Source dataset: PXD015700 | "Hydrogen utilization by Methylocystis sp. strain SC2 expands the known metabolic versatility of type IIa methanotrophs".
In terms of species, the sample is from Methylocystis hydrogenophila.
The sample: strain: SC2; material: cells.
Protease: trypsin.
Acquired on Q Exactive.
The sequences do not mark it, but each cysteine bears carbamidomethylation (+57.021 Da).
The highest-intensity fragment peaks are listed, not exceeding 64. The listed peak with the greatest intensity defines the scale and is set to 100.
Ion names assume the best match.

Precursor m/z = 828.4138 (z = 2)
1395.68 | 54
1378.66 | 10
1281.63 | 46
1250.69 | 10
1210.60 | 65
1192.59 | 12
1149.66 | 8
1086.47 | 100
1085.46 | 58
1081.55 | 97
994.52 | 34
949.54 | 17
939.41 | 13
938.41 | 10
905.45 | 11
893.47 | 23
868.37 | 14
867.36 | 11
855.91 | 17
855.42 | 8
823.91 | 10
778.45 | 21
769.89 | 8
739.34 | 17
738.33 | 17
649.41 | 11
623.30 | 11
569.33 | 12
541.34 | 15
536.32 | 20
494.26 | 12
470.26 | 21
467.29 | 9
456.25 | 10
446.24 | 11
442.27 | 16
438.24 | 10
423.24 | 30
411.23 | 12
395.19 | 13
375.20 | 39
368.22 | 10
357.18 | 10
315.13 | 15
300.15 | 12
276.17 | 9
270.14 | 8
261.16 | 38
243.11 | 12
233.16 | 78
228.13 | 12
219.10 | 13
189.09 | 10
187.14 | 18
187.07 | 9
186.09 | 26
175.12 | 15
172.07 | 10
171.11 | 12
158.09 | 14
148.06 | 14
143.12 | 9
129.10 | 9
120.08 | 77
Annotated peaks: 175.12 is y1 +R, 276.17 is y2 +T, 423.24 is y3 +F, 536.32 is y4 +I, 649.41 is y5 +I, 778.45 is y6 +E, 893.47 is y7 +D, 994.52 is y8 +T, 1081.55 is y9 +S, 1210.60 is y10 +E, 1281.63 is y11 +A, 1395.68 is y12 +N, 261.16 is b2 +FL, 375.20 is b3 +N, 446.24 is b4 +A, 158.09 is y1-NH3, 438.24 is y7-H2O²⁺, 1192.59 is y10-H2O, 1378.66 is y12-NH3, 233.16 is a2, 186.09 is internal NA, 189.09 is internal ST, 228.13 is internal LN, 315.13 is internal NAE, 120.08 is immonium F
Possible peptides: {"FLNAESTDEIIFTR": "99%"}
Modifications: none; Elemental formula: C74H114N18O25; Monoisotopic mass: 1654.8203 Da; Intensity explained: 56%; Cleavages seen: 12 of 13; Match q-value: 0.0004
Further peaks fit a co-eluting peptide: GLEGLVPPAEVEDEAE/2 at m/z 827.40, with 148.06 is y1, 171.11 is b2, 219.10 is y2, 300.15 is b3, 357.18 is b4, 470.26 is b5, 569.33 is b6, 1085.46 is y10